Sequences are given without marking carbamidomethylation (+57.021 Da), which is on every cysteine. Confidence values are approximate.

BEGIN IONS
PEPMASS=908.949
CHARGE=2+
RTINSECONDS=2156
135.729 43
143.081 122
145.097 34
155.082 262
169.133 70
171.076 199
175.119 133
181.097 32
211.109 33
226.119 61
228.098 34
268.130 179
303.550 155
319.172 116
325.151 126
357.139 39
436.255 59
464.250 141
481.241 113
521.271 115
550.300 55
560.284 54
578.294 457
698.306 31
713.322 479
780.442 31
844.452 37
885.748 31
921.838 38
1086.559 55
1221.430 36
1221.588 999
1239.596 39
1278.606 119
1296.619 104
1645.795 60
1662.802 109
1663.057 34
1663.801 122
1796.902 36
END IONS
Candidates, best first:
1) GPP[Oxidation]GPVGPP[Oxidation]GLAGP[Oxidation]P[Oxidation]GESGR (prob. 30%)
2) GPP[Oxidation]GPVGP[Oxidation]P[Oxidation]GLAGPP[Oxidation]GESGR (prob. 5%)
Precursor neutral mass: 1815.883 Da
Explained peaks, assuming the first: 143.08 (int(P[Oxidation]G-CO)), 155.08 (b2), 171.08 (int(P[Oxidation]G)), 175.12 (y1), 211.11 (int(PP[Oxidation])), 268.13 (b3), 319.17 (y3), 325.15 (b4), 464.25 (int(PP[Oxidation]GPV)), 521.27 (b6), 550.30 (a7), 560.28 (b7-H2O), 578.29 (b7), 713.32 (y7-H2O), 1086.56 (b13), 1221.59 (y13-H2O), 1239.60 (y13), 1278.61 (y14-H2O), 1296.62 (y14), 1645.80 (y18-NH3), 1662.80 (y18), 1663.80 (y18 M+1)

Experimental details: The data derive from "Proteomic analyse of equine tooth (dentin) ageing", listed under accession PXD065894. The sample was taken from Equus caballus. Enzyme: trypsin. Spectrometer: Q Exactive HF.